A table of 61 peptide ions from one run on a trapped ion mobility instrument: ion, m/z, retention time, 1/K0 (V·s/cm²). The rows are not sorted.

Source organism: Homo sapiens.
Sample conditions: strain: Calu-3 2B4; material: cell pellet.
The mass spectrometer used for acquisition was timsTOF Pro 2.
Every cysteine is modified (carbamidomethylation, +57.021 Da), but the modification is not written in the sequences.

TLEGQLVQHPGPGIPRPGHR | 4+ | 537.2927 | 25.1 min | 0.873
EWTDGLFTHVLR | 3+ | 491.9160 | 43.8 min | 0.834
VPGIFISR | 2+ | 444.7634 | 33.4 min | 0.799
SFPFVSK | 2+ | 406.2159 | 32.0 min | 0.745
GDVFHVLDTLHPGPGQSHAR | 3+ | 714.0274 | 35.4 min | 0.927
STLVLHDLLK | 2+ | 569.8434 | 36.4 min | 0.931
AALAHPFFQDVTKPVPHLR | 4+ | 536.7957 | 35.0 min | 0.846
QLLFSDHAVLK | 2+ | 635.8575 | 33.9 min | 0.969
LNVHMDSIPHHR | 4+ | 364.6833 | 17.3 min | 0.735
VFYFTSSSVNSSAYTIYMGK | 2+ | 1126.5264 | 46.0 min | 1.264
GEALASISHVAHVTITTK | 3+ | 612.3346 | 32.7 min | 0.896
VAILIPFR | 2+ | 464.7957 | 43.8 min | 0.829
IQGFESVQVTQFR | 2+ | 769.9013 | 39.1 min | 1.010
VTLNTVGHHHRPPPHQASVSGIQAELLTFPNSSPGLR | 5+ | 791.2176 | 36.7 min | 1.074
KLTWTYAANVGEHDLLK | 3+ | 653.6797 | 37.4 min | 0.921
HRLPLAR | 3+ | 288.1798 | 9.9 min | 0.666
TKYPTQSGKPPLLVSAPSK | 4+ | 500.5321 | 24.6 min | 0.861
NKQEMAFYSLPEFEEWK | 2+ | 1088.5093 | 46.0 min | 1.198
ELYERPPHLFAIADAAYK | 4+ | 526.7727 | 39.4 min | 0.816
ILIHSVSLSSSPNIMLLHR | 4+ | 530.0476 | 41.4 min | 0.846
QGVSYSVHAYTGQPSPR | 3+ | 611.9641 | 23.1 min | 0.895
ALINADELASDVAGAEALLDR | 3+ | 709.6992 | 54.5 min | 0.992
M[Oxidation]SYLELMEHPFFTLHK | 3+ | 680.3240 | 46.6 min | 0.879
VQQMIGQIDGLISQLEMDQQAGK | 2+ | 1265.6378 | 53.2 min | 1.303
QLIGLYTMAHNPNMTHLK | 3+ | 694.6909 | 36.2 min | 0.975
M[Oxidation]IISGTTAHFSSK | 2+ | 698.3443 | 20.1 min | 0.989
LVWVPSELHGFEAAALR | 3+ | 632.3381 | 46.7 min | 0.863
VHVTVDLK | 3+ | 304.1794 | 19.9 min | 0.702
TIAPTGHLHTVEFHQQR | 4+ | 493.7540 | 20.4 min | 0.811
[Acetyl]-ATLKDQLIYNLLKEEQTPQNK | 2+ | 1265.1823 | 47.1 min | 1.349
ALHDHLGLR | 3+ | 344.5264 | 14.4 min | 0.723
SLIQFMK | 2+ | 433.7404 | 36.8 min | 0.779
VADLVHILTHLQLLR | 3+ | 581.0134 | 51.4 min | 0.869
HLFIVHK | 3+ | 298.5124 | 14.1 min | 0.659
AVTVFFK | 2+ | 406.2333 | 33.0 min | 0.746
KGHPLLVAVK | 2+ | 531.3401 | 14.6 min | 0.868
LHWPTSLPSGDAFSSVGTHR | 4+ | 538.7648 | 39.1 min | 0.845
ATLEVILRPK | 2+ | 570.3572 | 30.0 min | 0.920
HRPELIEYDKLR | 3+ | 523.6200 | 21.9 min | 0.835
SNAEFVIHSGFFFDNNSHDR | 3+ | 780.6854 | 40.2 min | 1.019
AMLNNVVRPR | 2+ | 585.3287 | 20.3 min | 0.941
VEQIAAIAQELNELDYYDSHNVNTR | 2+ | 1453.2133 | 48.9 min | 1.474
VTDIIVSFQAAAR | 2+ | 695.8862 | 41.6 min | 1.015
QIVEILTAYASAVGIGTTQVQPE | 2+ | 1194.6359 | 56.5 min | 1.279
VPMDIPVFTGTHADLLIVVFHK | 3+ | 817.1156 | 52.1 min | 1.087
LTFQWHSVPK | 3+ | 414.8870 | 31.2 min | 0.737
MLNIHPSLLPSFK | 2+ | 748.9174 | 42.6 min | 1.067
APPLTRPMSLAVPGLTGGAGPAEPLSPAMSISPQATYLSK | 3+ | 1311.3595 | 50.3 min | 1.196
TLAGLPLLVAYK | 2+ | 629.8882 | 48.1 min | 0.937
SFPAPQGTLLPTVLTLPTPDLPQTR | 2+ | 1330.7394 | 54.1 min | 1.373
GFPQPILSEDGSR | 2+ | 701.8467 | 35.6 min | 0.961
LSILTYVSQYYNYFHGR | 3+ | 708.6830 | 52.4 min | 0.931
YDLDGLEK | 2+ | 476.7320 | 32.3 min | 0.852
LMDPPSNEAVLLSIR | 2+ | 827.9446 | 44.3 min | 1.058
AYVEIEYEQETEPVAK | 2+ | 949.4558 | 35.0 min | 1.140
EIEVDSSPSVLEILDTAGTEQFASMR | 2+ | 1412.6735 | 54.5 min | 1.383
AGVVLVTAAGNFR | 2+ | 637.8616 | 37.5 min | 1.001
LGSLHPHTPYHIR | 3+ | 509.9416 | 17.8 min | 0.818
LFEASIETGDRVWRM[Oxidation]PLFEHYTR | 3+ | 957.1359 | 38.5 min | 1.049
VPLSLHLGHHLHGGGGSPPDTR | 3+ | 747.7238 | 21.5 min | 0.947
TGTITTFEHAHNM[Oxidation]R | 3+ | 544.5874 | 13.8 min | 0.788